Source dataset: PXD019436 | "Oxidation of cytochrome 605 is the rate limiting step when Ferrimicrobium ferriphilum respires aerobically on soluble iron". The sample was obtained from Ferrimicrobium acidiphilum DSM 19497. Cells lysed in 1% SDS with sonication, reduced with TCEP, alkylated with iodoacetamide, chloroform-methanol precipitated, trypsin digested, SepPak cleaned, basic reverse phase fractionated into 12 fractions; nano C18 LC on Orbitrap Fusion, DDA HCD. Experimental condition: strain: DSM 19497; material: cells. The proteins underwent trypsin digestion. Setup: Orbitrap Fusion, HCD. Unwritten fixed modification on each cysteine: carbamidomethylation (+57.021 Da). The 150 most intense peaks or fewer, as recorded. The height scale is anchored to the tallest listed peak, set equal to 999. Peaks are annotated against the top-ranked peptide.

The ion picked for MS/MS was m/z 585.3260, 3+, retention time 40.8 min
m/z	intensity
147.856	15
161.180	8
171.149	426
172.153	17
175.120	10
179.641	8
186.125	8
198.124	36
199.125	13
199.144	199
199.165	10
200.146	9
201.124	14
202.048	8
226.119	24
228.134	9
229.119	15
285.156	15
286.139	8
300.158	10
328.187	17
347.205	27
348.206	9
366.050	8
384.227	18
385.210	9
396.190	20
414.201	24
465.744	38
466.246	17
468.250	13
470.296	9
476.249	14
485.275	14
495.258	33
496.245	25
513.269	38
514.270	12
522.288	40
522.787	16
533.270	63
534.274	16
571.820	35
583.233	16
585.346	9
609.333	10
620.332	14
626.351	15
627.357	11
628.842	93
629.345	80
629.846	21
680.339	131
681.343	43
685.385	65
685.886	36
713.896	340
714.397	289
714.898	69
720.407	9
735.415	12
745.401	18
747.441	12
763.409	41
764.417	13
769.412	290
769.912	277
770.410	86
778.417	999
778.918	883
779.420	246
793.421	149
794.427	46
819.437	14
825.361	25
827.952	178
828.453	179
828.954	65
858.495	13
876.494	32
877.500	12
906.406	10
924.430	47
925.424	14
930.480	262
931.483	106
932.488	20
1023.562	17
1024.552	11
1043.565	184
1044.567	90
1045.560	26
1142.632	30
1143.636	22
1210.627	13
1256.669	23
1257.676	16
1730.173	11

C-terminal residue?
Arginine, written R.

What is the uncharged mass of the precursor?
1752.956 Da; that is (m/z − 1.00728) times 3.

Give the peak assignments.
171.149 -> a(2), 172.153 -> a(2) M+1, 175.120 -> y(1), 199.144 -> b(2), 200.146 -> b(2) M+1, 201.124 -> VE-CO internal, 228.134 -> LN internal, 229.119 -> VE internal, 285.156 -> GLN internal, 286.139 -> VEG internal, 300.158 -> EGL internal, 328.187 -> b(3), 347.205 -> y(3), 348.206 -> y(3) M+1, 384.227 -> GLNV internal, 385.210 -> b(4), 414.201 -> EGLN internal, 465.744 -> y(8) 2+, 466.246 -> y(8) 2+ M+1, 476.249 -> y(4), 522.288 -> y(9) 2+, 522.787 -> y(9) 2+ M+1, 533.270 -> y(5), 534.274 -> y(5) M+1, 571.820 -> y(10) 2+, 620.332 -> y(11)-NH3 2+, 628.842 -> y(11) 2+, 629.345 -> y(11) 2+ M+1, 629.846 -> y(11) 2+ M+2, 680.339 -> y(6), 681.343 -> y(6) M+1, 685.385 -> y(12) 2+, 685.886 -> y(12) 2+ M+1, 713.896 -> y(13) 2+, 714.397 -> y(13) 2+ M+1, 714.898 -> y(13) 2+ M+2, 769.412 -> y(14)-H2O 2+, 769.912 -> y(14)-H2O 2+ M+1, 770.410 -> y(14)-H2O 2+ M+2, 778.417 -> y(14) 2+, 778.918 -> y(14) 2+ M+1, 779.420 -> y(14) 2+ M+2, 793.421 -> y(7), 794.427 -> y(7) M+1, 819.437 -> y(15)-NH3 2+, 827.952 -> y(15) 2+, 828.453 -> y(15) 2+ M+1, 828.954 -> y(15) 2+ M+2, 930.480 -> y(8), 931.483 -> y(8) M+1, 932.488 -> y(8) M+2, 1043.565 -> y(9), 1044.567 -> y(9) M+1, 1142.632 -> y(10), 1143.636 -> y(10) M+1, 1256.669 -> y(11), 1257.676 -> y(11) M+1

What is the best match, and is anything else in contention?
VVEGLNVLHLFGEATR
How sure: confident, 99%
Other possibilities: none found

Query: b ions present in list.
b2, b3 and b4.

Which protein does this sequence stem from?
Coproheme decarboxylase (FEAC_07300, A0A0D8FWF2), residues 28 to 43.

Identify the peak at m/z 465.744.
For m/z 465.744, the assignment is y(8) 2+: the last 8 residues (HLFGEATR), charge 2+.

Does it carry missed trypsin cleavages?
Count: 0.